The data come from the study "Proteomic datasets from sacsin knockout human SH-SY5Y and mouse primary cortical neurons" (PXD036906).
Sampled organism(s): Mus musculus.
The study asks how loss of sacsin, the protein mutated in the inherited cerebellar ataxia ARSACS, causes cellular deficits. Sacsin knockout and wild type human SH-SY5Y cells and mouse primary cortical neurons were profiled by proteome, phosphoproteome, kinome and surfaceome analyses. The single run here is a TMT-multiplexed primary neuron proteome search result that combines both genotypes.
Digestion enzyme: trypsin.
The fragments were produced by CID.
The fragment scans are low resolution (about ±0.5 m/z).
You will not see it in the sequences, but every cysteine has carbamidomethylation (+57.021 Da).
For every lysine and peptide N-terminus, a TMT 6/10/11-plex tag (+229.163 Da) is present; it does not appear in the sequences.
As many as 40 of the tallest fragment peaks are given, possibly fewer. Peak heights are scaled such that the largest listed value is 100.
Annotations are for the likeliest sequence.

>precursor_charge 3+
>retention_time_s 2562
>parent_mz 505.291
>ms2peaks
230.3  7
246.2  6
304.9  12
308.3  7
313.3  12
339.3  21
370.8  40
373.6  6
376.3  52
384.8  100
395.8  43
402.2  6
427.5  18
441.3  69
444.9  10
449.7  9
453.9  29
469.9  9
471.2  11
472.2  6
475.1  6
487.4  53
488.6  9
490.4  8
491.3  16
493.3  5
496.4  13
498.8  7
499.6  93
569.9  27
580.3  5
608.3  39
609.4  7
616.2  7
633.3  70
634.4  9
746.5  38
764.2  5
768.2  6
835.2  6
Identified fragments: 376.3 y(1)+, 633.3 y(3)+, 746.5 y(4)+, 373.6 y(4)++, 453.9 y(5)++, 471.2 b(2)+, 608.3 b(3)+, 304.9 b(3)++, 768.2 b(4)+, 384.8 b(4)++, 441.3 b(5)++, 569.9 b(7)++, 444.9 y(5)-H2O++, 496.4 b(6)-H2O++, 580.3 a(3)+, 499.6 precursor-H2O+++, 609.4 b(3)+ iso1, 634.4 y(3)+ iso1
Peptide candidates: {"LQHCLQEK": "99%"}
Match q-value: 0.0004; Species: Mus musculus; Precursor neutral mass: 1512.851 Da; Residues whose order the peaks leave open: L1-Q2, Q6-E7